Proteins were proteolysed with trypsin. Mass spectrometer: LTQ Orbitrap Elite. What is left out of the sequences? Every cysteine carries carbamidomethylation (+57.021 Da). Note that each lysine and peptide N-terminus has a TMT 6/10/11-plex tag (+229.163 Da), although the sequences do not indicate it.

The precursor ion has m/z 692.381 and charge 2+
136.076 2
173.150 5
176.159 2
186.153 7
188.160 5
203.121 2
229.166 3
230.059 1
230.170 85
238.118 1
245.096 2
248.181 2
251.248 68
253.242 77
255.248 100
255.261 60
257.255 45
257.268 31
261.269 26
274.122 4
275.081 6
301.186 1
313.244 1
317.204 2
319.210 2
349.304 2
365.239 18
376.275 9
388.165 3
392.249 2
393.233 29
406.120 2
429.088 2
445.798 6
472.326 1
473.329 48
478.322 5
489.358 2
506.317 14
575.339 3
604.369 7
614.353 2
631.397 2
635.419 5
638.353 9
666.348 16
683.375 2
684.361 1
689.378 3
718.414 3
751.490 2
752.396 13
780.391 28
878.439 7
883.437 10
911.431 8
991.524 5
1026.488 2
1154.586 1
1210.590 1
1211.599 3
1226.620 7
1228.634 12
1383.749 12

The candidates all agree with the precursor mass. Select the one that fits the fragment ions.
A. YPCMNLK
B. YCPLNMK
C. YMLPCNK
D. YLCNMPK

The answer is D. b and y ions matched to peaks: 4 for A, 3 for B, 3 for C and 11 for D.

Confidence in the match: 0.99
Fragment annotation:
136.076,imm Y
230.170,whole tag
365.239,a1
376.275,y1
388.165,LCN internal
393.233,b1
406.120,CNM internal
473.329,y2
478.322,a2
506.317,b2
604.369,y3
638.353,a3
666.348,b3
683.375,prec-H2O 2+
718.414,y4
752.396,a4
780.391,b4
878.439,y5
883.437,a5
911.431,b5
991.524,y6
1383.749,prec